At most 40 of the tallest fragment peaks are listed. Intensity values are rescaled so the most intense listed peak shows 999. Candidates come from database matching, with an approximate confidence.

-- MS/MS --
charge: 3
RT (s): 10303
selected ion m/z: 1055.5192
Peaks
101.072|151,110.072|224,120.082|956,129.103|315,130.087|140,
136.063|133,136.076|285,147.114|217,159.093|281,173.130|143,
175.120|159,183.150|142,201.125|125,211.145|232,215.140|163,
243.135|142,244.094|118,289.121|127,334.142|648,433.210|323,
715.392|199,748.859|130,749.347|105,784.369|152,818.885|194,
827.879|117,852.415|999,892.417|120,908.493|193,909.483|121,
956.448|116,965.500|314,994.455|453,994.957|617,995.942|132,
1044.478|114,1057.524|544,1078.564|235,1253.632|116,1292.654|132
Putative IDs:
1) DAFVVYQGHHGDLGASFADVILPGSAYTEK | 0.90
Calculated monoisotopic mass: 3163.5251 Da
Bonds covered: 9 of 29
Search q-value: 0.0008
Observed mass: 3163.536 Da
Matched peaks: 147.114 is y1 | 852.415 is y8 | 965.500 is y9 | 334.142 is b3 | 433.210 is b4 | 748.859 is b14^2 | 784.369 is b15^2 | 827.879 is b16^2 | 994.455 is b19^2 | 129.103 is y1-H2O | 130.087 is y1-NH3 | 818.885 is b16-H2O^2 | 892.417 is b17-H2O^2 | 183.150 is int. LP-CO | 211.145 is int. LP | 101.072 is imm Q | 110.072 is imm H | 120.082 is imm F | 136.076 is imm Y | 994.957 is b19^2+i

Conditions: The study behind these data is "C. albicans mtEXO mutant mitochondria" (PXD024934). Derived from Candida albicans. The sample was digested using trypsin. Acquisition: HCD on LTQ Orbitrap Elite.